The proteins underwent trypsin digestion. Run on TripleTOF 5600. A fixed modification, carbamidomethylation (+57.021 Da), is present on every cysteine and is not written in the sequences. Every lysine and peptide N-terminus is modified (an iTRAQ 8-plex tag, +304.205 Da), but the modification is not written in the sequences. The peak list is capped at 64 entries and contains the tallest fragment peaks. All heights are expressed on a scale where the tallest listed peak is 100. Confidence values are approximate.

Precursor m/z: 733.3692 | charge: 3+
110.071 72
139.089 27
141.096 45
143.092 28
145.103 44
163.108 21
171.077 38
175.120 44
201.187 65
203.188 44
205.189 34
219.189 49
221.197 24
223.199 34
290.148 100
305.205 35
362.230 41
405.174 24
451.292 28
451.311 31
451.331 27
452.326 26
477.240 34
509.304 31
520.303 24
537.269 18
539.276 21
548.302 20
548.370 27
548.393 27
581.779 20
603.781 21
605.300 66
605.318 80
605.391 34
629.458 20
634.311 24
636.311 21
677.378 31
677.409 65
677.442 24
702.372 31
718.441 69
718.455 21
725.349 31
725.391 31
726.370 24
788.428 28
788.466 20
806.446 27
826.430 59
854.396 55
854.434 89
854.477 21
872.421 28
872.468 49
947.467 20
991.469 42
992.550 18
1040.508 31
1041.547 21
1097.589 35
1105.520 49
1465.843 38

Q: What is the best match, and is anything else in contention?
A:
1. GFSEEHNTWEPEK (0.99)

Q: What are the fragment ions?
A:
451.311,y1 +K
677.409,y3 +PE
806.446,y4 +E
992.550,y5 +W
362.230,b1 +G
509.304,b2 +F
725.391,b4 +SE
854.434,b5 +E
991.469,b6 +H
1105.520,b7 +N
603.781,b8^2 +T
788.428,y4-18
110.071,immonium H

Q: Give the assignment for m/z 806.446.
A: m/z 806.446 is identified as y4, representing the last 4 residues (EPEK), charge 1+.

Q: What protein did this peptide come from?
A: Chromo domain-containing protein (CBX1, A0ABI7ZT00), residues 148 to 160.

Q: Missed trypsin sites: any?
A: Zero missed sites.